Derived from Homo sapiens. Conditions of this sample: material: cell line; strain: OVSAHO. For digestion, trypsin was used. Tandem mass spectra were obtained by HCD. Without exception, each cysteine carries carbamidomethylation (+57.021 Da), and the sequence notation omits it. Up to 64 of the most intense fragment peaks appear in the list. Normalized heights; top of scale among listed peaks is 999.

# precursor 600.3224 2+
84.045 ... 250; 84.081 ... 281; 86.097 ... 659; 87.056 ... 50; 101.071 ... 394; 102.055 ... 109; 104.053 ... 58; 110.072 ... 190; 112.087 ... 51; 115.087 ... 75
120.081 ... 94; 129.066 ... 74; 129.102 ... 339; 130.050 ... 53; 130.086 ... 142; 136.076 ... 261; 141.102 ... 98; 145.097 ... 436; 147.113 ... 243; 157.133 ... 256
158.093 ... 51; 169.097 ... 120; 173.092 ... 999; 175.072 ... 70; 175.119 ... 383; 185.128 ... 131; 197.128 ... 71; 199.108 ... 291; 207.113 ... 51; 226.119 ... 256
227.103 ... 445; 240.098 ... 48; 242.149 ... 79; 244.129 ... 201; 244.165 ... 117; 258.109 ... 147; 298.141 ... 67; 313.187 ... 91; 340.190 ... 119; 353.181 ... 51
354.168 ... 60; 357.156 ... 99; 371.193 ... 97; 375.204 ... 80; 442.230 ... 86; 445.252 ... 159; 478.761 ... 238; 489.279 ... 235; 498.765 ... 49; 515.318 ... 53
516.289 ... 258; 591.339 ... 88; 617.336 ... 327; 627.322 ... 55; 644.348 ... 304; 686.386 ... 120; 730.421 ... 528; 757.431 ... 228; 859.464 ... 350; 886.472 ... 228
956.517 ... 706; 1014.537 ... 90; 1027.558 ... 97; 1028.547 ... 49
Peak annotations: 175.119 y(1)+ +R | 489.279 y(4)+ +TNV | 617.336 y(5)+ +Q | 730.421 y(6)+ +L | 859.464 y(7)+ +E | 956.517 y(8)+ +P | 478.761 y(8)++ | 1027.558 y(9)+ +A | 173.092 b(2)+ +TA | 244.129 b(3)+ +A | 158.093 y(1)-NH3+ | 226.119 b(3)-H2O+ | 145.097 a(2)+ | 141.102 internal AP-CO | 169.097 internal AP | 199.108 internal PE-CO | 227.103 internal PE | 242.149 internal LQ | 298.141 internal APE | 340.190 internal PEL | 353.181 internal ELQ-H2O | 371.193 internal ELQ | 84.045 imm. E-H2O | 86.097 imm. L/I | 87.056 imm. N | 101.071 imm. Q | 102.055 imm. E | 112.087 imm. R-NH3
Candidate: TAAPELQTNVR
Match confidence: firm, 99%
PTMs: none | Formula: C50H86N16O18 | Theoretical neutral mass: 1198.6306 Da | Error: -0.3 ppm | Explained intensity: 62% | Protein: Small ribosomal subunit protein uS9m (MRPS9, P82933) | Position in protein: 33-43 | Stretches of unproven order: T1-A2, T8-V10